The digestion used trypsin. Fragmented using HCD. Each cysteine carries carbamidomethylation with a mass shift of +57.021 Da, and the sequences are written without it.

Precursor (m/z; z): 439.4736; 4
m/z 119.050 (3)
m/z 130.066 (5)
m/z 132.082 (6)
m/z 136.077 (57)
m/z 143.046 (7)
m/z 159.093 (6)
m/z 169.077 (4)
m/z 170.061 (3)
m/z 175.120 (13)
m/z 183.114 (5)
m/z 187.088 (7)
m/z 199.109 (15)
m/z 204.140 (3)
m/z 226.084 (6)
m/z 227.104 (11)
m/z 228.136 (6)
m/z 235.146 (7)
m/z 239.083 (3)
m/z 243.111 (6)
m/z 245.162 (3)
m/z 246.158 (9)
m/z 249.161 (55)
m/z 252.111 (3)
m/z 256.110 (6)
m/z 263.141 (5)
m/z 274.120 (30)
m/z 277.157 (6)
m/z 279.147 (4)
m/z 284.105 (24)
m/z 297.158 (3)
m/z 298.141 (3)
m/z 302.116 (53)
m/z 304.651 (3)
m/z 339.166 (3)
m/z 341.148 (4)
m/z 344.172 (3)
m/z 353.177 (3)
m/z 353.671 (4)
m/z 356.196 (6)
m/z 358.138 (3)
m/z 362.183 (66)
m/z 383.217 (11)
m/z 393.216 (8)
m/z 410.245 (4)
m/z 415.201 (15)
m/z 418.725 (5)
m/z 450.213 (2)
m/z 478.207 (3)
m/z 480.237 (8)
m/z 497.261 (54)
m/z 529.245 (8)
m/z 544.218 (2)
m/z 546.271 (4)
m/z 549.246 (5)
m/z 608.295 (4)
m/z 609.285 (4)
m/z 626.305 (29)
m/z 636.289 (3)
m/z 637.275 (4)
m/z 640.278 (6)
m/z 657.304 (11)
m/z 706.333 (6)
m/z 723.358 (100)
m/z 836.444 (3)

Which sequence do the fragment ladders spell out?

Precursor (4+) at m/z 439.4736: neutral mass 1753.865 Da.

y ions: C-terminus first, starting mass water plus a proton (19.018):
y1 175.120: +156.102 = R
y2 246.158: +71.038 = A
y3 383.217: +137.059 = H
y4 497.261: +114.044 = N
y5 626.305: +129.044 = E
y6 723.358: +97.053 = P
y7 836.444: +113.086 = L/I
From the last y ion to the intact peptide (MH+): 918.43 = residues not identified by this step

Take a proton (1.007) as the start and read the b series from the N-terminus:
b2 302.116: +301.109 = a gap that fits D + W (order open)
b3 415.201: +113.085 = L/I
b4 529.245: +114.044 = N
b5 657.304: +128.059 = Q

Joining the ladders at b 657.304 and y 836.444: 262.13 = a gap that fits V + Y (order open)

These steps get as far as [301.109]LNQ[262.13]LPENHAR, leaving the gaps open. Mass does not tell L from I, so L stands for either.

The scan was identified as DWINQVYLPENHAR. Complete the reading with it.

The gap of 301.109 is DW, calculated 301.106.
The gap of 262.13 is VY, calculated 262.132.
Total: 1753.854 Da calculated, 1753.865 Da from the precursor.

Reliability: 99%
Fragment assignments:
ion	m/z
imm. Y	136.077
imm. W	159.093
y1	175.120
int PE-CO	199.109
int PE	227.104
int IN	228.136
int VY-CO	235.146
int NQ	243.111
y2	246.158
int YL-CO	249.161
int NH	252.111
int VY	263.141
a2	274.120
int YL	277.157
b2-H2O	284.105
b2	302.116
y5-H2O²⁺	304.651
int PEN	341.148
y6-H2O²⁺	353.177
y6-NH3²⁺	353.671
int INQ	356.196
y6²⁺	362.183
y3	383.217
b3	415.201
y7²⁺	418.725
int PENH	478.207
y4-NH3	480.237
y4	497.261
b4	529.245
int PENHA	549.246
y5-H2O	608.295
y5	626.305
b5-NH3	640.278
b5	657.304
y6-NH3	706.333
y6	723.358
y7	836.444